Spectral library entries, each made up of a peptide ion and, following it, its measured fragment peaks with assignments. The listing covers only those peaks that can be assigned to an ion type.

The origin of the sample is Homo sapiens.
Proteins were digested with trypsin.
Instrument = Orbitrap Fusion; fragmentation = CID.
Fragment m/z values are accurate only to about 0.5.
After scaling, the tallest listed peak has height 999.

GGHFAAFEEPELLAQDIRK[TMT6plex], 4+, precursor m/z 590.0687
376.30 -- 34 y1+; 380.80 -- 20 y4++; 471.45 -- 999 y10+++; 473.91 -- 213 b9++; 480.42 -- 223 y6++
522.18 -- 22 b10++; 536.95 -- 165 y7++; 643.44 -- 119 b12++; 658.03 -- 70 y9++; 688.31 -- 34 b7+
689.41 -- 14 b7+ M+1; 706.58 -- 470 y10++; 735.58 -- 36 b14++; 771.16 -- 38 y11++; 817.38 -- 40 b8+
818.23 -- 24 b8+ M+1; 857.13 -- 33 b16++; 946.38 -- 172 b9+; 947.36 -- 95 b9+ M+1
Certainty: confident, 99%

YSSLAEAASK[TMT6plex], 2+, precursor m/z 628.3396
376.23 -- 820 y1+; 377.13 -- 93 y1+ M+1; 433.12 -- 62 b4-H2O+; 451.08 -- 58 b4+; 463.25 -- 999 y2+
503.22 -- 76 y8++; 504.18 -- 154 b5-H2O+; 522.11 -- 154 b5+; 534.29 -- 679 y3+; 535.26 -- 48 y3+ M+1
588.26 -- 61 y4-NH3+; 605.26 -- 497 y4+; 606.23 -- 86 y4+ M+1; 619.35 -- 632 parent-H2O++; 651.16 -- 169 b6+
704.32 -- 179 b7-H2O+; 722.19 -- 259 b7+; 734.34 -- 411 y5+; 775.38 -- 197 b8-H2O+; 776.26 -- 57 b8-H2O+ M+1
793.32 -- 521 b8+; 805.41 -- 185 y6+; 862.31 -- 200 b9-H2O+; 880.37 -- 281 b9+
Certainty: confident, 99%